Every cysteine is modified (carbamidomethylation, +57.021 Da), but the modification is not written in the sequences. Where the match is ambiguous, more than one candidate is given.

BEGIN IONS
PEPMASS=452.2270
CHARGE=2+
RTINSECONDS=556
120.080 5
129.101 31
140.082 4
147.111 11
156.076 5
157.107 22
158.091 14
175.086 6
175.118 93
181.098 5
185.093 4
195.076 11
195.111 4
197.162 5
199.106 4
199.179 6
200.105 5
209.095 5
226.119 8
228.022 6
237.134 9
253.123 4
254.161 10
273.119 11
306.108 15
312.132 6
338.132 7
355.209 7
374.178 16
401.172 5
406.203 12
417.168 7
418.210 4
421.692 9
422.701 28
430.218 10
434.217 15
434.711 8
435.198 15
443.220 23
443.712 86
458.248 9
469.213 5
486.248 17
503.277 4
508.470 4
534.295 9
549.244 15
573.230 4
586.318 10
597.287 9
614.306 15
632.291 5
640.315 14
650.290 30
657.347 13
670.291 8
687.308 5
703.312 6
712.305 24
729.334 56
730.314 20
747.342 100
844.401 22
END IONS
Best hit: RPTMQDR
Confidence: confident, 99%
Lower-ranked matches: -
Matched intensity: 62%; Backbone bonds with an ion: 6 of 6; Taxon: Mus musculus; Precursor neutral mass: 902.439 Da
Labelled peaks:
y6	747.342
y1	175.118
p-17^2	443.712
b6	729.334
y5	650.290
b6-17	712.305
p-18^2	443.220
y1-18	157.107
y6-17	730.314
b4	486.248
y6^2	374.178
b5	614.306
y4	549.244
y1-17	158.091
y2-17	273.119
b2	254.161
b5-17	597.287
b2-17	237.134
b3	355.209
y3-17	401.172
internal-PT-18	181.098
internal-PTMQD	573.230
internal-PT	199.106

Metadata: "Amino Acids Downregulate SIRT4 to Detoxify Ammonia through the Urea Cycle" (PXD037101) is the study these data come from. This one is from Mus musculus. Sample details: material: liver; extract: carbamyl-lysine peptide immunoenrichment. The sample was digested using trypsin. Data were collected with HCD fragmentation on Orbitrap Fusion Lumos.